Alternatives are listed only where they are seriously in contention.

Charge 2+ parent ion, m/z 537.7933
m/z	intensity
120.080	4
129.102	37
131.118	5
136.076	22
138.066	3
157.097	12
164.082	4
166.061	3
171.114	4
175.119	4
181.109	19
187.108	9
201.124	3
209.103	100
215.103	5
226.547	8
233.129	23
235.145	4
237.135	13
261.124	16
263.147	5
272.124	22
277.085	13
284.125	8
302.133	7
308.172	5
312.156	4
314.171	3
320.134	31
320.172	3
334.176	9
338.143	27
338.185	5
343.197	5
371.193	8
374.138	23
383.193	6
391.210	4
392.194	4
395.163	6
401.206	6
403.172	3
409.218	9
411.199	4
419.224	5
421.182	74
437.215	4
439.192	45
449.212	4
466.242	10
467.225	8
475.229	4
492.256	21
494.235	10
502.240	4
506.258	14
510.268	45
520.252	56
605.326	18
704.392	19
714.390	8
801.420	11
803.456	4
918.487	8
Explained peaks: 419.224 (y4); 506.258 (y5); 605.326 (y6); 704.392 (y7); 803.456 (y8); 918.487 (y9); 157.097 (b2); 272.124 (b3); 371.193 (b4); 129.102 (a2); 343.197 (a4)
Best candidate: GVDVVVSGSQK - 99%
Modifications: none
Theoretical neutral mass: 1073.5717 Da
Share of listed intensity explained: 17%
Bond coverage: 6 of 10
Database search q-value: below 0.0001
From protein: Serine-pyruvate aminotransferase/archaeal aspartate aminotransferase (Ferpe_0342, H9UAE0)
Protein's organism: Fervidobacterium pennivorans
Measured neutral mass: 1073.572 Da

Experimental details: Origin (species): Fervidobacterium pennivorans DSM 9078. Experimental condition: strain: DSM 9078; genome: CP003260. enzyme=trypsin. Mass spectrometer used: Orbitrap Exploris 480.